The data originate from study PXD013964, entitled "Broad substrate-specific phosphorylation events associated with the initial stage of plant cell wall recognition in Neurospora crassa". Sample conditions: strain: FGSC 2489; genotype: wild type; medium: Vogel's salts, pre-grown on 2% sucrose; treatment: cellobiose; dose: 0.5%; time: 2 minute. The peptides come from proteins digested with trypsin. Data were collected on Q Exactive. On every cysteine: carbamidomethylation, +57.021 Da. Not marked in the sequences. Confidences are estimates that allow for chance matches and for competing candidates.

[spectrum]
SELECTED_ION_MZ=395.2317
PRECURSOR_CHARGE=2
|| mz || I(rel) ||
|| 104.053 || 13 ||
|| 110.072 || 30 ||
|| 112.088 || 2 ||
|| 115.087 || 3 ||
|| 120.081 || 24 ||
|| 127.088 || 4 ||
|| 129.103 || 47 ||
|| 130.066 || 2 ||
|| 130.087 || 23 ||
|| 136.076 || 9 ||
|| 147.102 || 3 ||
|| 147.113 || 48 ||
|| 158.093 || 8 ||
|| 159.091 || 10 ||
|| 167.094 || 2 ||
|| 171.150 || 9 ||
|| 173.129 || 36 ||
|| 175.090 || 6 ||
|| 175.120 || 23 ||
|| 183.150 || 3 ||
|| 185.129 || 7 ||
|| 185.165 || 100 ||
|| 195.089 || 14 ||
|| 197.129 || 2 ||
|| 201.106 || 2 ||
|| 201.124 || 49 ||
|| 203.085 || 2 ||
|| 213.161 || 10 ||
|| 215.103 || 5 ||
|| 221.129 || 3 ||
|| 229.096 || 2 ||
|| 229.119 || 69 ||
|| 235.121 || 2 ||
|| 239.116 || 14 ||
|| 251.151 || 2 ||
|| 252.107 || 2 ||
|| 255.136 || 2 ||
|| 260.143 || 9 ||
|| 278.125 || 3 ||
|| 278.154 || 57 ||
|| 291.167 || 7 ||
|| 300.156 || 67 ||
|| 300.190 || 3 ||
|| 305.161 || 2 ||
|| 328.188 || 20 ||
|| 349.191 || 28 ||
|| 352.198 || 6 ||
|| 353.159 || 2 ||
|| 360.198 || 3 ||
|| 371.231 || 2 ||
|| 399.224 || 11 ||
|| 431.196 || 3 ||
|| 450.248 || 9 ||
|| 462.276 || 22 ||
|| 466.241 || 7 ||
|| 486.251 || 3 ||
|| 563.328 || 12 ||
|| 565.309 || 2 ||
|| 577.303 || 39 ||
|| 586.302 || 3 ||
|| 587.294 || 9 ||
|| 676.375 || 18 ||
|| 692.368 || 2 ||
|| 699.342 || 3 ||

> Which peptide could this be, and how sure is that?
- LVDLAMK 99%

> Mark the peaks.
imm(M): 104.053
y_1-H2O: 129.103
y_1-NH3: 130.087
y_1: 147.113
int. AM-CO: 175.090
int. LA: 185.129
a_2: 185.165
int. DL-CO: 201.124
int. AM: 203.085
b_2: 213.161
int. VD: 215.103
int. DL: 229.119
y_2-H2O: 260.143
y_2: 278.154
int. DLA: 300.156
a_3: 300.190
b_3: 328.188
y_3: 349.191
int. VDLA: 399.224
int. DLAM: 431.196
y_4: 462.276
y_5: 577.303
y_6: 676.375

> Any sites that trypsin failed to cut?
The peptide contains none.